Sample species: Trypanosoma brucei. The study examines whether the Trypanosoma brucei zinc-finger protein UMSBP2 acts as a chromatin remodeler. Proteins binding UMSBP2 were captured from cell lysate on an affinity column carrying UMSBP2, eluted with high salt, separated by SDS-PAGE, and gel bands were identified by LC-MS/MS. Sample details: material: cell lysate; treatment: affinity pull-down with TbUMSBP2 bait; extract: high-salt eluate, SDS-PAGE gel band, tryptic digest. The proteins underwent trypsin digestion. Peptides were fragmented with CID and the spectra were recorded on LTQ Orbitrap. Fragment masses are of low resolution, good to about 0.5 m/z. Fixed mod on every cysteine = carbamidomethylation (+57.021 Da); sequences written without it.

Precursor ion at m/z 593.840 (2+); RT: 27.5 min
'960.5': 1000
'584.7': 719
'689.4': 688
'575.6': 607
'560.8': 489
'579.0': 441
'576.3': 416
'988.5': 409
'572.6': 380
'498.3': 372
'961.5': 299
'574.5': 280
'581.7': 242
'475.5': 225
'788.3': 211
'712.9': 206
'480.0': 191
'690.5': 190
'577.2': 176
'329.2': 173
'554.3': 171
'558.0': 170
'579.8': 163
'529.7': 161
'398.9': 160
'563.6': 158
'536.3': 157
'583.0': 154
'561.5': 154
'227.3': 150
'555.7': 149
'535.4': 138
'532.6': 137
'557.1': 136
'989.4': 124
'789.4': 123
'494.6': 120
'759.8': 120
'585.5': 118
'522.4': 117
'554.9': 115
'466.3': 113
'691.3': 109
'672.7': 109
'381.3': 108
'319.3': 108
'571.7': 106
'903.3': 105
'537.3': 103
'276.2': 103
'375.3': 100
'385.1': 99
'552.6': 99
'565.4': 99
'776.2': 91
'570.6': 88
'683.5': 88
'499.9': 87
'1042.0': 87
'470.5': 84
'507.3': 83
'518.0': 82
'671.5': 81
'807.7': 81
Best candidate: IIGDVVDVGATK
Estimated confidence: 0.95
Mods: none
Chemical formula: C52H91N13O18
Backbone bonds with an ion: 5 of 11
Precursor neutral mass: 1185.665 Da
Stretches of unproven order: V6-G9, A10-K12
Peak annotations:
b2: 227.3
y3: 319.3
b4-H2O: 381.3
b5: 498.3
parent-H2O^2: 584.7
y7: 689.4
y7 13C: 690.5
y8: 788.3
y8 13C: 789.4
y9: 903.3
y10: 960.5
y10 13C: 961.5